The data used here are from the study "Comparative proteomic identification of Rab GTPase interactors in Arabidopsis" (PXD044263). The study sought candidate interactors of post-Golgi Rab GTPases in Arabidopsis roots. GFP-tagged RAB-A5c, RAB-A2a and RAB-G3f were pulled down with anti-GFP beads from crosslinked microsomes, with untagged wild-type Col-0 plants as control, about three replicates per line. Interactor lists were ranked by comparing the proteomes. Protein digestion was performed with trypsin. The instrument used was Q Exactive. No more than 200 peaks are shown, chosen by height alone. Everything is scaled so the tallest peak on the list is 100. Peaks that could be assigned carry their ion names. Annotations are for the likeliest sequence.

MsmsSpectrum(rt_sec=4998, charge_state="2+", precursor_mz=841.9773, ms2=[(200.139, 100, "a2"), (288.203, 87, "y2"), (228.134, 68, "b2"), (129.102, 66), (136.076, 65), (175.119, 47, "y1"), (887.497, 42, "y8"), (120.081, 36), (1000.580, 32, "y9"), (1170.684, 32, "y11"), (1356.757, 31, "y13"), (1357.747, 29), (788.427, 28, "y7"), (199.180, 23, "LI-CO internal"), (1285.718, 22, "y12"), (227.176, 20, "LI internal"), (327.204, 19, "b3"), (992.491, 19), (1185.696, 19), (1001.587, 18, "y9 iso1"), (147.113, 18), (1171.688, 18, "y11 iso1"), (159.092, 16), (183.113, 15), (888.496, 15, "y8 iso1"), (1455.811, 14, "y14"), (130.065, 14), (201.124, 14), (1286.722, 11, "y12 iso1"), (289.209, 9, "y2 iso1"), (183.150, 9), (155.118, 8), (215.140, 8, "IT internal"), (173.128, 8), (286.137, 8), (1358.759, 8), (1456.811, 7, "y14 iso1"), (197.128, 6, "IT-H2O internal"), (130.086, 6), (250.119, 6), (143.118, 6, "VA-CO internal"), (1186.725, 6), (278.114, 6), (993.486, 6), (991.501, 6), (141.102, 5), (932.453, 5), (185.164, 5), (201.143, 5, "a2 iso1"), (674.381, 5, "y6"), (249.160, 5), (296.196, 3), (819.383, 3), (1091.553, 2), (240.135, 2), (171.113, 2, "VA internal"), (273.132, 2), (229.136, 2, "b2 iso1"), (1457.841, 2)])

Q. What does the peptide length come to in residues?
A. Number of residues: 16.

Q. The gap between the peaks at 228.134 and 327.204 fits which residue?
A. The spacing comes out at 99.070. That corresponds to valine (V), residue mass 99.068.

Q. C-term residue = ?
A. Arginine [R].

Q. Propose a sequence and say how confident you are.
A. NIVADGLIVNGITDIR
Est. probability: 99%

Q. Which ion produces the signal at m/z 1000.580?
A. The identity of the m/z 1000.580 peak is y9: the last 9 residues (IVNGITDIR), charge 1+.

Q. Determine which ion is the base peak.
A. m/z: 200.139 | Ion: a2 | Description: the first 2 residues (NI), charge 1+, minus CO